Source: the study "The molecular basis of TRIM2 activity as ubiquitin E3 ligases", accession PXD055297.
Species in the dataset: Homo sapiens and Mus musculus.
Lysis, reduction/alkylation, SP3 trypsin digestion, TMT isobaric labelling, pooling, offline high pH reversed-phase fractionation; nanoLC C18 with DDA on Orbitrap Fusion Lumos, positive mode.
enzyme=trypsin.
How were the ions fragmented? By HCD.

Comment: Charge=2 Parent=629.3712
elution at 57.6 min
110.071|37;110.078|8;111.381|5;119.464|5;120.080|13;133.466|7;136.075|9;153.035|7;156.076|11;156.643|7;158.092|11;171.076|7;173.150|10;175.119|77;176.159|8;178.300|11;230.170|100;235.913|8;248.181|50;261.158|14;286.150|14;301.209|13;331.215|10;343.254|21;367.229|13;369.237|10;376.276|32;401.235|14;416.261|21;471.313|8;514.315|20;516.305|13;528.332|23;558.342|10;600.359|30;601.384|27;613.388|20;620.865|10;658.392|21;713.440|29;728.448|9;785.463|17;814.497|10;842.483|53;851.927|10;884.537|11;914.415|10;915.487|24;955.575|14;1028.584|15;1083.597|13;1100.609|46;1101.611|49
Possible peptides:
* [+229.1629]-LQELELQR | 98%
Mods: a TMT 6/10/11-plex tag on the N-terminus
Molecular formula: C52[13C]4H97N14[15N]O17
Mass error: -1.0 ppm
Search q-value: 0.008
Protein match: A-kinase anchoring protein 17A (Akap17a, A0AAA9WW07)
Residues: 334-341
Protein's organism: Mus musculus
Measured neutral mass: 1256.728 Da
Order not fixed by the main ion series: none
Fragment ions: whole tag at 230.17, y1 at 175.12, b5 at 842.48, b3 at 600.36, b4 at 713.44, y7 at 915.49, y5 at 658.39, b1 at 343.25, y3 at 416.26, y2-NH3 at 286.15, b6 at 955.58, y1-NH3 at 158.09, precursor-NH3++ at 620.87, b2 at 471.31